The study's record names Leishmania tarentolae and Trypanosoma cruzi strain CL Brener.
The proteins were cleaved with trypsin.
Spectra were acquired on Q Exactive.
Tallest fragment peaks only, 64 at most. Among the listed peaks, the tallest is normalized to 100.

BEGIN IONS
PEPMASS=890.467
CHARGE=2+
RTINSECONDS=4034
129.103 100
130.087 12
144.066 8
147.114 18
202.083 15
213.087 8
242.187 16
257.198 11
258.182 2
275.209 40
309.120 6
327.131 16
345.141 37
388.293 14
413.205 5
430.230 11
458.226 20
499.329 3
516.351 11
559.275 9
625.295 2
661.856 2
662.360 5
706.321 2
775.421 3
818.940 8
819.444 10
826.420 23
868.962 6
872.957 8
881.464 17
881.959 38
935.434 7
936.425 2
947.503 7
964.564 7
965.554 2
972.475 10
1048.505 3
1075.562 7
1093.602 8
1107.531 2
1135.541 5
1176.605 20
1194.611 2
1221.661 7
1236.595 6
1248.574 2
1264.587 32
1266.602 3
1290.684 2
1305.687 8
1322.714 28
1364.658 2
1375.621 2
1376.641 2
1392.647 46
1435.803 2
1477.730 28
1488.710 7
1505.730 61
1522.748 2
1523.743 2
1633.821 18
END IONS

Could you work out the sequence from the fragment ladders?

Converting the precursor at m/z 890.467 (2+) to neutral mass gives 1778.919 Da.

y ladder (C-terminus first), start = water + proton (19.018):
y1 147.114: +128.096 = K
y2 275.209: +128.095 = K
y3 388.293: +113.084 = L/I
y4 516.351: +128.058 = Q
y(n) 964.564: +448.213 = a gap, not read here
y(n) 1093.602: +129.038 = E
y(n) 1221.661: +128.059 = Q
y(n) 1322.714: +101.053 = T
y(n) 1435.803: +113.089 = L/I
From the last y ion to the whole peptide (MH+): 344.12 = a gap, not read here

Series: b; read from: N-terminus; start: a proton (1.007):
b1 144.066: +143.059 = T with the terminal +42.01
b3 345.141: +201.075 = a gap consistent with N + S
b4 458.226: +113.085 = L/I
b5 559.275: +101.049 = T
b(n) 972.475: +413.200 = a gap, not read here
b(n) 1135.541: +163.066 = Y
b(n) 1264.587: +129.046 = E
b(n) 1392.647: +128.060 = Q
b(n) 1505.730: +113.083 = L/I
b(n) 1633.821: +128.091 = K
Between the last b ion and the whole peptide (MH+ - H2O): 128.10 = K

From b 972.475, y 964.564 and the neutral mass: 156.11 = R

Together the steps give [Acetyl]-T{201.075}LTQERYEQLKK, with each open stretch written as its mass. Read L as L or I.

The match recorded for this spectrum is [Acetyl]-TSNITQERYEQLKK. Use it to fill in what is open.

201.075: SN, 201.075 by calculation
The whole peptide comes to 1778.916 Da, against 1778.919 measured.

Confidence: firm
What each peak is:
- 129.103: y1-H2O
- 130.087: y1-NH3
- 144.066: b1
- 147.114: y1
- 202.083: int SN
- 213.087: b2-H2O
- 242.187: int LK
- 257.198: y2-H2O
- 258.182: y2-NH3
- 275.209: y2
- 327.131: b3-H2O
- 345.141: b3
- 388.293: y3
- 430.230: a4
- 458.226: b4
- 499.329: y4-NH3
- 516.351: y4
- 559.275: b5
- 661.856: y10++
- 775.421: y12++
- 818.940: y13++
- 819.444: y13++ iso1
- 881.464: p-H2O++
- 881.959: p-NH3++
- 964.564: y7
- 972.475: b8
- 1093.602: y8
- 1135.541: b9
- 1221.661: y9
- 1236.595: a10
- 1264.587: b10
- 1305.687: y10-NH3
- 1322.714: y10
- 1364.658: a11
- 1375.621: b11-NH3
- 1392.647: b11
- 1435.803: y11
- 1477.730: a12
- 1488.710: b12-NH3
- 1505.730: b12
- 1633.821: b13